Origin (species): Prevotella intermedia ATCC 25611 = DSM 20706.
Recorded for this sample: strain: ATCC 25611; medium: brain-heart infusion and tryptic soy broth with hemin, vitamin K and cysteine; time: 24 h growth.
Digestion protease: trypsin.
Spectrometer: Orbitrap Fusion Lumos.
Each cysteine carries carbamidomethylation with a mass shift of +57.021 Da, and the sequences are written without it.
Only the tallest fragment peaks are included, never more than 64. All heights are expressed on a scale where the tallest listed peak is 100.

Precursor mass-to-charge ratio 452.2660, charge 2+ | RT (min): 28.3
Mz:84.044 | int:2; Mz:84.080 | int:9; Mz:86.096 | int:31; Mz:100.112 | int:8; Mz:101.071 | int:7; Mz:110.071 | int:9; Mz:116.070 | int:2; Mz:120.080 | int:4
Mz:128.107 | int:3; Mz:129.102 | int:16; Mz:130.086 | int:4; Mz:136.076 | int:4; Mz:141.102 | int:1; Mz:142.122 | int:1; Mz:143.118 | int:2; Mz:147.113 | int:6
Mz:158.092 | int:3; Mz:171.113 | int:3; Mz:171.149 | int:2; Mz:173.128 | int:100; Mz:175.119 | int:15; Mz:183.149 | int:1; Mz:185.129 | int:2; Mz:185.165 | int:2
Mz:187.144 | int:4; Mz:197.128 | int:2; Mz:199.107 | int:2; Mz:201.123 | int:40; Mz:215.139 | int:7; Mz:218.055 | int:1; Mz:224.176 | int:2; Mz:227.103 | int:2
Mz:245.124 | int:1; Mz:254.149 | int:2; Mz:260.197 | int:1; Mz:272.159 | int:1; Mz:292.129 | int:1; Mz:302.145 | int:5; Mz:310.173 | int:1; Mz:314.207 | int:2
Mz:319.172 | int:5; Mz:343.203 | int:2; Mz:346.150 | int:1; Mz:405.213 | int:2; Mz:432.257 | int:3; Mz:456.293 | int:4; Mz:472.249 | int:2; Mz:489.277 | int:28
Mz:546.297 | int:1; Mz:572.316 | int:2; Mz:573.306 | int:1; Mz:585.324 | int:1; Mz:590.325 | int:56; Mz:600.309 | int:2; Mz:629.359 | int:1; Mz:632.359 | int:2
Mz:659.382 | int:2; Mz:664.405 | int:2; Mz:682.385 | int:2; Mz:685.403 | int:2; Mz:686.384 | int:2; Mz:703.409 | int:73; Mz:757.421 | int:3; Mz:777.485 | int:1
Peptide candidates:
- TVITGLGSR: 0.99
PTMs: none; Intensity explained: 76%; Cleavages seen: 6 of 8; Source protein: Formate--tetrahydrofolate ligase (fhs, A0A0S3ULD5); Residues: 175-183; Taxon: Prevotella intermedia
Fragment ions:
86.096: immonium L/I
143.118: GL-CO internal
158.092: y1-NH3
171.113: GL internal
173.128: a2
175.119: y1
187.144: IT-CO internal
197.128: IT-H2O internal
201.123: b2
215.139: IT internal
245.124: y2-NH3
254.149: ITG-H2O internal
272.159: ITG internal
302.145: y3-NH3
314.207: b3
319.172: y3
343.203: y7-H2O 2+
432.257: y4
472.249: y5-NH3
489.277: y5
572.316: y6-H2O
590.325: y6
685.403: y7-H2O
686.384: y7-NH3
703.409: y7